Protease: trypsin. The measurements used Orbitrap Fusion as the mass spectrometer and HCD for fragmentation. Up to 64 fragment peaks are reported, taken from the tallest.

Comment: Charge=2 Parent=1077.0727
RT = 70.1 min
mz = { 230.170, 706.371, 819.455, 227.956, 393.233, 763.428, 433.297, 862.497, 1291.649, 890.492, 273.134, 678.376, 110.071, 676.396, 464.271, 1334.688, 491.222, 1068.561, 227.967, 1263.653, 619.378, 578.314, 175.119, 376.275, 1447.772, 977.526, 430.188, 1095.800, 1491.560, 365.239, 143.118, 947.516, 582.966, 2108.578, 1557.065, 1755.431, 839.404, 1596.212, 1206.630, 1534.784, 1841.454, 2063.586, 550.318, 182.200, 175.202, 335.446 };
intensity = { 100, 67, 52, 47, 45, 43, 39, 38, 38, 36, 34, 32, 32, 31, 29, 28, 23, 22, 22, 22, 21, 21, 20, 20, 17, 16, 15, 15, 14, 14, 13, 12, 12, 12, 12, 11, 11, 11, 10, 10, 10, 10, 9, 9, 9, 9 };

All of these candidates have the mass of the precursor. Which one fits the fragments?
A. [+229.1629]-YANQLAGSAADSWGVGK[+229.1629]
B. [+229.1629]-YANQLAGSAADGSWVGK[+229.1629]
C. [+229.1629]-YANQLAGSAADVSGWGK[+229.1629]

Result: C, [+229.1629]-YANQLAGSAADVSGWGK[+229.1629]. Ion types: b and y; matched: 16 for A, 16 for B and 19 for C.

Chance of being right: 0.99
Assignments:
- 230.170: tag ion
- 365.239: a1
- 376.275: y1
- 393.233: b1
- 433.297: y2
- 464.271: b2
- 550.318: a3
- 578.314: b3
- 619.378: y3
- 676.396: y4
- 678.376: a4
- 706.371: b4
- 763.428: y5
- 819.455: b5
- 862.497: y6
- 890.492: b6
- 947.516: b7
- 977.526: y7
- 1068.561: precursor-NH3++
- 1206.630: y10
- 1263.653: y11
- 1291.649: b11
- 1334.688: y12
- 1447.772: y13